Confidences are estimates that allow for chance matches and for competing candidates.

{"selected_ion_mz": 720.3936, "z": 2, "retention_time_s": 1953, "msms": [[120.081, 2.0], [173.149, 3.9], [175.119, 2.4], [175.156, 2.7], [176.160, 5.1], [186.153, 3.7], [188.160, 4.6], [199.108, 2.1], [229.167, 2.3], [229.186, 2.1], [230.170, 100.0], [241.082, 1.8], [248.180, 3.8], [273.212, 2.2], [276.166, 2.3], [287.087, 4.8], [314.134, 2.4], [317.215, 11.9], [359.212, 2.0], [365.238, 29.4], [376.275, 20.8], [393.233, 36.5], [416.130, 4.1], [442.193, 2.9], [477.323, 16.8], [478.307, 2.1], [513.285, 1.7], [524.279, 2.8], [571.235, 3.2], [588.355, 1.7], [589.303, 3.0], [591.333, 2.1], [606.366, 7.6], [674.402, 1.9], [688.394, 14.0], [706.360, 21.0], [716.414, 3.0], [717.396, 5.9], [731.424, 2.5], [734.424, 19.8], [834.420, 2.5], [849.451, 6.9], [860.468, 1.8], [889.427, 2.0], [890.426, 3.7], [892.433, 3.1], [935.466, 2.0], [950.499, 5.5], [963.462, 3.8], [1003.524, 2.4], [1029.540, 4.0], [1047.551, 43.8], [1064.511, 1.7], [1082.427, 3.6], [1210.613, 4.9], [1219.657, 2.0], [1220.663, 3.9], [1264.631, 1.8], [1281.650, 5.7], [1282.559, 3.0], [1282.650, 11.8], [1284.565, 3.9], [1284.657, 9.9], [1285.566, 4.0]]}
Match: [TMT6plex]-YPTDQETK[TMT6plex]
Certainty: confident
Close rivals: none
PTMs: a TMT 6/10/11-plex tag on the N-terminus and a TMT 6/10/11-plex tag on K8; Chemical formula: C58[13C]8H104N12[15N]2O21; Precursor error: +1.2 ppm; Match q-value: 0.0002; Taxon: Drosophila melanogaster; Stretches of unproven order: none
Identified fragments:
int(PT) 199.108
cleaved tag 230.170
int(PTD) 314.134
a(1) 365.238
y(1) 376.275
b(1) 393.233
int(PTDQ) 442.193
y(2) 477.323
y(7)^2 524.279
int(PTDQE) 571.235
y(3)-18 588.355
b(3) 591.333
y(3) 606.366
b(4) 706.360
y(4)-18 716.414
y(4)-17 717.396
y(4) 734.424
b(5) 834.420
y(5) 849.451
a(6) 935.466
y(6) 950.499
b(6) 963.462
y(7)-18 1029.540
y(7) 1047.551
b(7) 1064.511

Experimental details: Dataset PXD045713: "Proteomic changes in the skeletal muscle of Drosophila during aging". The sample originates from Drosophila melanogaster. The sample: run type: fraction series; strain: w1118; material: thorax (skeletal muscle), male; mixed conditions: age 1 week and 8 weeks; fraction: 9. The enzyme used for digestion was trypsin. Measured on Orbitrap Fusion (HCD).